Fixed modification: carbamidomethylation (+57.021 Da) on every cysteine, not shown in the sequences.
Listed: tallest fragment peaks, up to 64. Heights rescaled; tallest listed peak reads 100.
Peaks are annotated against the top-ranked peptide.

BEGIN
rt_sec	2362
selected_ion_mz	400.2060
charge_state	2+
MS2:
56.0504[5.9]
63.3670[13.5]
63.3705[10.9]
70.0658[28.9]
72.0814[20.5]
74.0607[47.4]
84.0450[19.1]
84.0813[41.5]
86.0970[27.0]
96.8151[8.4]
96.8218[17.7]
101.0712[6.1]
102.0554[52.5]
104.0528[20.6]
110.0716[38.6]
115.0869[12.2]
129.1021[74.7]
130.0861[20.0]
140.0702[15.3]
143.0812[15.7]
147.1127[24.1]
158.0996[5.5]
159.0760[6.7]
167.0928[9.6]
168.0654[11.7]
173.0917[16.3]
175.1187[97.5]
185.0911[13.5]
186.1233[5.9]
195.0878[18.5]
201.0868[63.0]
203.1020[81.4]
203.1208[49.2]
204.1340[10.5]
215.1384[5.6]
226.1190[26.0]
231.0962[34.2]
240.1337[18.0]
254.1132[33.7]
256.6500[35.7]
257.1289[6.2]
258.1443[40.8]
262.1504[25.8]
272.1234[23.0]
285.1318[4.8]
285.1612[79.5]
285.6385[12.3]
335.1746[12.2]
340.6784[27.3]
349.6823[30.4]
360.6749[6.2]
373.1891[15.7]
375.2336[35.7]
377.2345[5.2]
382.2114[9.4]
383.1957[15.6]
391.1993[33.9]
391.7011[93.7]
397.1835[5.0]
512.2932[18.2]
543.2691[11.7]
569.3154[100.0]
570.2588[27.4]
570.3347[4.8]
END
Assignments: 175.12 = y(1) +R | 262.15 = y(2) +S | 375.23 = y(3) +L | 512.29 = y(4) +H | 256.65 = y(4) 2+ | 569.32 = y(5) +G | 285.16 = y(5) 2+ | 349.68 = y(6) 2+ +E | 231.10 = b(2) +TE | 340.68 = y(6)-H2O 2+ | 74.06 = a(1) | 203.10 = a(2) | 391.20 = p-H2O 2+ | 167.09 = int(GH-CO) | 195.09 = int(GH) | 84.05 = imm. E-H2O | 86.10 = imm. L/I | 102.06 = imm. E | 110.07 = imm. H
Proposed peptides:
1) TEGHLSR (confident, 99%)
Matched intensity: 48%

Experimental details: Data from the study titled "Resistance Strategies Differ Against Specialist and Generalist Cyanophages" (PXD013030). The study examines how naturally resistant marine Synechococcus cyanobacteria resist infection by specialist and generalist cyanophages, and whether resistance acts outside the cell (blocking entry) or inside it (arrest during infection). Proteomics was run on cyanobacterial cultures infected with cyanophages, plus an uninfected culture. Recorded for this sample: organism: Synechococcus; treatment: cyanophage infection. Peptides were generated by digestion with trypsin. Fragment spectra were generated by HCD and measured on Q Exactive.